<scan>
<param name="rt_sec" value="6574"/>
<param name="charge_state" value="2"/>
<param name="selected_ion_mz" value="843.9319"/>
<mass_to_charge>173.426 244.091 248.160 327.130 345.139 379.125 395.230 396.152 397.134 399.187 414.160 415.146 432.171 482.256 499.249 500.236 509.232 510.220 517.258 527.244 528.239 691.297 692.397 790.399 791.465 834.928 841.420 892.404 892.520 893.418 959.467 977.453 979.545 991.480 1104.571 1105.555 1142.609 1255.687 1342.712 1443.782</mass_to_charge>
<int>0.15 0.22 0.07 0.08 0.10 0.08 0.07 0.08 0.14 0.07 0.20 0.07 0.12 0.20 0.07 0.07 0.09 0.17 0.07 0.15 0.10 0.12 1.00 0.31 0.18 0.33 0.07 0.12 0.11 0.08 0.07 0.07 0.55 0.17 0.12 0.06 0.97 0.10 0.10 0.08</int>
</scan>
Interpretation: QDTSIYSTVPISFTK
Match probability: 99%
Modified residues: none
Elemental formula: C76H119N17O26
Theoretical neutral mass: 1685.8512 Da
Share of listed intensity explained: 71%
Bond coverage: 11 of 14
Protein match: Chaperone protein DnaJ (dnaJ, C0D4R4)
Location: 272-286
Precursor neutral mass: 1685.849 Da
Residues the ladder does not order: Q1-D2, P10-I11, T14-K15
Identified fragments: 692.397 y6, 1142.609 y10, 979.545 y9, 834.928 prec-H2O++, 244.091 b2, 482.256 y4, 414.160 b4-H2O, 791.465 y7, 527.244 b5-H2O, 691.297 b6-NH3, 432.171 b4, 892.520 y8, 345.139 b3, 1255.687 y11, 1342.712 y12, 528.239 b5-NH3, 1443.782 y13, 327.130 b3-H2O, 977.453 b9-H2O, 248.160 y2, 415.146 b4-NH3, 395.230 y3

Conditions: Study of urolithin metabolism by gut Enterocloster species. Cultures of E. asparagiformis, E. citroniae and E. pacaense were treated with urolithin M6 or DMSO vehicle, and untargeted proteomics was used to find proteins induced by the urolithin, leading to a 10-hydroxy urolithin dehydroxylase operon (uxd). Sample conditions: material: cell lysate; treatment: vehicle (DMSO); time: 4 h. Peptides were produced with trypsin as the protease. The measurements were made on Orbitrap Fusion.